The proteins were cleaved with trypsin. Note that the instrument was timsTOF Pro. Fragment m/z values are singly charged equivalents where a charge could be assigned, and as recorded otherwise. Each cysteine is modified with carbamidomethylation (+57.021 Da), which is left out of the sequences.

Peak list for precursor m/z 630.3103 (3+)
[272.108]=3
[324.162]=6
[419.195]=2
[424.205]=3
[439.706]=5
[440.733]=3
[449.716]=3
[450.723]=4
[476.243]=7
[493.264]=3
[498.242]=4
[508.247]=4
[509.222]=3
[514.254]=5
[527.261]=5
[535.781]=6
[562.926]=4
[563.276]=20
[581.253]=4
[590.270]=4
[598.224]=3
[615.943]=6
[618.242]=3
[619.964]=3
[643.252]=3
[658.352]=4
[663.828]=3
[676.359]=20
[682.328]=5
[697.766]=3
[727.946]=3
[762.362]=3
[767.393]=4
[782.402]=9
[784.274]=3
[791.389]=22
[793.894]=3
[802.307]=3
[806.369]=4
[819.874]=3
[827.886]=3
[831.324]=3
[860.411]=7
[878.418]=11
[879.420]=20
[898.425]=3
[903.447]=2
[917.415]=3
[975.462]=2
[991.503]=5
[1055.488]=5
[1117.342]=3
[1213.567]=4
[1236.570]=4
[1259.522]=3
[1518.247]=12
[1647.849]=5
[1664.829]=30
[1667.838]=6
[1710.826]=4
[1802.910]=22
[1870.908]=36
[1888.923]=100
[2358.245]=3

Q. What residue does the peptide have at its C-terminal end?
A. That is lysine (K).

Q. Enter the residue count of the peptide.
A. Its length is 18 residues.

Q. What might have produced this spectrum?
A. SHTSLKDELSDISQGGSK (0.99)

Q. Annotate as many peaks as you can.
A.
449.716 b8^2
476.243 y5
508.247 b5-18
563.276 y6
658.352 y7-18
663.828 b12^2
676.359 y7
762.362 b14-18^2
782.402 y15^2
791.389 y8
819.874 b16-17^2
860.411 y9-18
878.418 y9
898.425 b8
991.503 y10
1213.567 b11
1664.829 y16
1888.923 precursor

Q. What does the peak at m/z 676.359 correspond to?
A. m/z 676.359 is assigned as y7, that is, the last 7 residues (ISQGGSK), charge 1+.

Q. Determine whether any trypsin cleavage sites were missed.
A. n = 1; after K6.

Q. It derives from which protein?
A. Isoform 2 of C-Jun-amino-terminal kinase-interacting protein 4 (Spag9, Q58A65-2), residues 242 to 259; number of other genes with the same peptide: 5.

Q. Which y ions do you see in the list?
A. y5, y6, y7, y8, y9, y10, y15 and y16.